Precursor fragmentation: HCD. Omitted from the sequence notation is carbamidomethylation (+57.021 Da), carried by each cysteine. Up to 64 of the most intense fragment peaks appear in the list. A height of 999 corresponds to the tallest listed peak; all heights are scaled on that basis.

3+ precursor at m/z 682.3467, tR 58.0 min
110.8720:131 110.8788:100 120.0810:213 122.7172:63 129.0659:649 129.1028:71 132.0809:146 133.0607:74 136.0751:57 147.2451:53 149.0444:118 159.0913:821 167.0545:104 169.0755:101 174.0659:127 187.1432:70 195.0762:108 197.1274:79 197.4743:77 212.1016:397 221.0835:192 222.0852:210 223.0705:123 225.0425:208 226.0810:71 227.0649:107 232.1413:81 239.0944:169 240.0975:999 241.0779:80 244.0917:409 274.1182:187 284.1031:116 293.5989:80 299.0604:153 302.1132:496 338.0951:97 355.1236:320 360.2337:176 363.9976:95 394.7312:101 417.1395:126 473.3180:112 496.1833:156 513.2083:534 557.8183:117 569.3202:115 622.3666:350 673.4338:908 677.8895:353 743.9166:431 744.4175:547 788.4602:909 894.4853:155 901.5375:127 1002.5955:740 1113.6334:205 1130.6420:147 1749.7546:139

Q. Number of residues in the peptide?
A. Length: 17 residues.

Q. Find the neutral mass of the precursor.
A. 2044.018 Da, which is the difference m/z − 1.00728 multiplied by 3.

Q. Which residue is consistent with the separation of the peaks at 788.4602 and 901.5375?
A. The step is 113.0773; leucine or isoleucine (L/I) has residue mass 113.0841 and matches it.

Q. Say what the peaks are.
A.
240.0975  b2-H2O
788.4602  y7
673.4338  y6
159.0913  imm W
1002.5955  y9
744.4175  y13²⁺ M+1
302.1132  int(DW)
743.9166  y13²⁺
244.0917  int(QD)
677.8895  y12-NH3²⁺
622.3666  y11²⁺
355.1236  b3-H2O
1113.6334  y10-NH3
274.1182  int(DW-CO)
360.2337  y3
894.4853  y15²⁺
1130.6420  y10
901.5375  y8
417.1395  int(DWD)
473.3180  y4
394.7312  y7²⁺
241.0779  b2-NH3

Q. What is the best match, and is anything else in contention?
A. EQDWDQIQTIDSLLRKG, probability 99%

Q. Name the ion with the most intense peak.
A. Ion b2-H2O is the peak at m/z 240.0975: the first 2 residues (EQ), charge 1+ after loss of water.

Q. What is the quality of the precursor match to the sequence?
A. Error in ppm: -2.1 (calculated m/z 682.3481).

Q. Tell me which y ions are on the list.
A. y3, y4, y6, y7, y8, y9, y10, y11, y13 and y15.

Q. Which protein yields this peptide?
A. AMMECR1-like protein (AMMECR1L, Q6DCA0), residues 240 to 256.